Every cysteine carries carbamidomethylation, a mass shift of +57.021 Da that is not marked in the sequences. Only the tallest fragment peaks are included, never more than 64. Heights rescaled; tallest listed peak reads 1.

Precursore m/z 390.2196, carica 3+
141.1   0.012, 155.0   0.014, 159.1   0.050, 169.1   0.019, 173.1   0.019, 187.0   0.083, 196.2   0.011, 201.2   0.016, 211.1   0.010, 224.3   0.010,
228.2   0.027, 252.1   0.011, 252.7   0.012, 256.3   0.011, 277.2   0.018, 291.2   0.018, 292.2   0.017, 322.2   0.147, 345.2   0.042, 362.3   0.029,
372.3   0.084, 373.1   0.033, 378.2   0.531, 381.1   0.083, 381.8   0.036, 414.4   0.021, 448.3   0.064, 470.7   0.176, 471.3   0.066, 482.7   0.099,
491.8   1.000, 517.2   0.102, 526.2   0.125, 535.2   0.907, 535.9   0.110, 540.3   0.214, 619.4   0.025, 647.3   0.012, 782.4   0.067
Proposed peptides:
- VSSIYDHLVK[Label:13C(6)15N(2)] (confident)
Chemical formula: C47[13C]6H85N11[15N]2O16 | Theoretical neutral mass: 1167.6379 Da | Matched intensity: 56% | Bond coverage: 5 of 9 | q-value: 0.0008
Fragment annotation: 491.8 -> y_8^2, 535.2 -> y_9^2, 526.2 -> y_9-H2O^2, 482.7 -> y_8-H2O^2, 187.0 -> b_2, 782.4 -> y_6, 448.3 -> y_7^2, 159.1 -> a_2, 619.4 -> y_5

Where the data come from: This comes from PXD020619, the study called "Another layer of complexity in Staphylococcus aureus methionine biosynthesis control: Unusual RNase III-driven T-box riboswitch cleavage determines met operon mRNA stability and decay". The sample was taken from Staphylococcus aureus subsp. aureus str. Newman. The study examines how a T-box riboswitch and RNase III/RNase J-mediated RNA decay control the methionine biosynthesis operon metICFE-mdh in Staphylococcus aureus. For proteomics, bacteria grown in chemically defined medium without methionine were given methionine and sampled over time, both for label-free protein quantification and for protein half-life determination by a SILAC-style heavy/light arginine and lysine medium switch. The sample: strain: Newman; material: cells; medium: chemically defined medium without methionine; treatment: methionine addition after methionine deprivation; dose: 10 mM methionine. Proteolytic enzyme: trypsin. Fragment tolerance: 0.5 m/z.